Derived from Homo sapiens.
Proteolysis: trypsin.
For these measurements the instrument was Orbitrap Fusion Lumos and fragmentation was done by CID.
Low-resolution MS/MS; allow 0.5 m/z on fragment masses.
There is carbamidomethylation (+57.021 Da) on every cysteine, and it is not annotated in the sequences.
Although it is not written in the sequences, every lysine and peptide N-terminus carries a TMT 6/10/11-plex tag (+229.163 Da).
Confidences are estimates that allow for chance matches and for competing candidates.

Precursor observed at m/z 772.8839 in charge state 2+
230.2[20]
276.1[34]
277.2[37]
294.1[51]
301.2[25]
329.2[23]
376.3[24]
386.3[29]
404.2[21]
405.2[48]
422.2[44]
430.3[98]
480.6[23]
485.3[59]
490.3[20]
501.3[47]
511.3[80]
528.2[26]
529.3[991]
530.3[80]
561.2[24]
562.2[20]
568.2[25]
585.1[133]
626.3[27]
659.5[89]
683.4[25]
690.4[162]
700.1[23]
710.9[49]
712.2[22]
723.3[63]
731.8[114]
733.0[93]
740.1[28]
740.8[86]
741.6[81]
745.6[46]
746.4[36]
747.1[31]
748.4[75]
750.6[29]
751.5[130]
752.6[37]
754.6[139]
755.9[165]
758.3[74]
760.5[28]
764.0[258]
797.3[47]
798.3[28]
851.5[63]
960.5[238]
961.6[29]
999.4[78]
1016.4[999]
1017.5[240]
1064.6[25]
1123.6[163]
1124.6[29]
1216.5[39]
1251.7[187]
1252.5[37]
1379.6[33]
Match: VTVPGNYYQQM(+15.99) (0.99)
Chemical formula: C66[13C]4H106N15[15N]O21S; Theoretical neutral mass: 1543.7544 Da; Intensity explained: 68%; Cleavages seen: 9 of 10; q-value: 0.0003; From protein: IgGFc-binding protein (FCGBP, Q9Y6R7); Species: Homo sapiens; Precursor neutral mass: 1543.753 Da; Peptide ends: one end was not made by the enzyme; Order taken from the database: P4-G5
Annotated peaks: 276.1 y2-H2O, 277.2 y2-NH3, 294.1 y2, 301.2 a1, 329.2 b1, 404.2 y3-H2O, 405.2 y3-NH3, 422.2 y3, 430.3 b2, 501.3 a3, 511.3 b3-H2O, 529.3 b3, 530.3 b3 13C, 568.2 y4-NH3, 585.1 y4, 683.4 b5, 764.0 p-H2O++, 797.3 b6, 798.3 b6 13C, 960.5 b7, 961.6 b7 13C, 999.4 y8-NH3, 1016.4 y8, 1017.5 y8 13C, 1123.6 b8, 1124.6 b8 13C, 1216.5 y10, 1251.7 b9, 1252.5 b9 13C, 1379.6 b10